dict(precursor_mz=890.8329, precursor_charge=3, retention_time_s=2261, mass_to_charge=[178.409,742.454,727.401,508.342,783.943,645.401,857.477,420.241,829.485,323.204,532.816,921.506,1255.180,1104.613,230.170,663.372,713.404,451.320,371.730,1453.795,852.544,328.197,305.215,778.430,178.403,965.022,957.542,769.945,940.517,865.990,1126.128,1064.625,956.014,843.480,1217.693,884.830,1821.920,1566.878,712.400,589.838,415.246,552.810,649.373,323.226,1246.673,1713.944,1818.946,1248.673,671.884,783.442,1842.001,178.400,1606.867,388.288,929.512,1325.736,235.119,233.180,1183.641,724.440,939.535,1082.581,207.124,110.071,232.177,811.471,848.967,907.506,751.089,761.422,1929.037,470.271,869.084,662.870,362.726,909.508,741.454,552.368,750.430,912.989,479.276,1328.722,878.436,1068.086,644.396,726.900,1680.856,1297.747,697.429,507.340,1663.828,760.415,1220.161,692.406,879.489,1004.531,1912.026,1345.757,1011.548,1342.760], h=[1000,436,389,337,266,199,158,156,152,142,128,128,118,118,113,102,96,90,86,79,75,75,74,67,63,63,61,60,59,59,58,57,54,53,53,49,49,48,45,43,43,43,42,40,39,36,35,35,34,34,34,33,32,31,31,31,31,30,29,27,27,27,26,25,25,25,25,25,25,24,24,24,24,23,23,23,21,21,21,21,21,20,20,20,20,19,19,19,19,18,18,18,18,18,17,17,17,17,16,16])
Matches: {"[TMTpro]-DK[TMTpro]PDNFQLFQSPHGK[TMTpro]": 0.99}
Formula: C103[13C]21H191N25[15N]6O33
Calculated monoisotopic mass: 2669.4747 Da
Precursor error: +0.8 ppm
Matched intensity: 61%
Cleavages seen: 13 of 14
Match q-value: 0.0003
Measured neutral mass: 2669.477 Da
Ions assigned:
- 451.320: y1
- 508.342: y2
- 645.401: y3
- 323.204: y3++
- 742.454: y4
- 371.730: y4++
- 829.485: y5
- 415.246: y5++
- 957.542: y6
- 479.276: y6++
- 1104.613: y7
- 552.810: y7++
- 1217.693: y8
- 1345.757: y9
- 1606.867: y11
- 1818.946: y13
- 1126.128: y14++
- 751.089: y14+++
- 420.241: b1
- 852.544: b2
- 1064.625: b4
- 532.816: b4++
- 589.838: b5++
- 1325.736: b6
- 663.372: b6++
- 1453.795: b7
- 727.401: b7++
- 1566.878: b8
- 783.943: b8++
- 1713.944: b9
- 857.477: b9++
- 1842.001: b10
- 921.506: b10++
- 1929.037: b11
- 965.022: b11++
- 724.440: y4-H2O
- 811.471: y5-H2O
- 939.535: y6-H2O
- 940.517: y6-NH3
- 470.271: y6-H2O++
- 1328.722: y9-NH3
- 848.967: b9-NH3++
- 912.989: b10-NH3++
- 1912.026: b11-NH3
- 956.014: b11-H2O++
- 1297.747: a6
- 884.830: precursor-H2O+++
- 207.124: internal PH-CO
- 235.119: internal PH
- 110.071: imm H
- 305.215: cleaved tag

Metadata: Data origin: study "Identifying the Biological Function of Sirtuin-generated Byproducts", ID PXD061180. Sampled organism(s): Homo sapiens. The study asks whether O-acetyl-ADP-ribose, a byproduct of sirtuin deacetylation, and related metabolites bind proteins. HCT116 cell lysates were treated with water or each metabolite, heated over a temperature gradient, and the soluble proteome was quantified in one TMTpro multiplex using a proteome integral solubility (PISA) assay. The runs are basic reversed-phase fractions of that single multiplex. Conditions of this sample: strain: HCT116; material: cell lysate; extract: soluble fraction after 48-58 °C heat gradient; multiplexed treatments: water control, O-acetyl-ADP-ribose, ADP-ribose, nicotinamide, NAD, AMP (1 mM each). The protein sample was treated with trypsin for digestion. Run on Orbitrap Fusion Lumos, fragmented with HCD.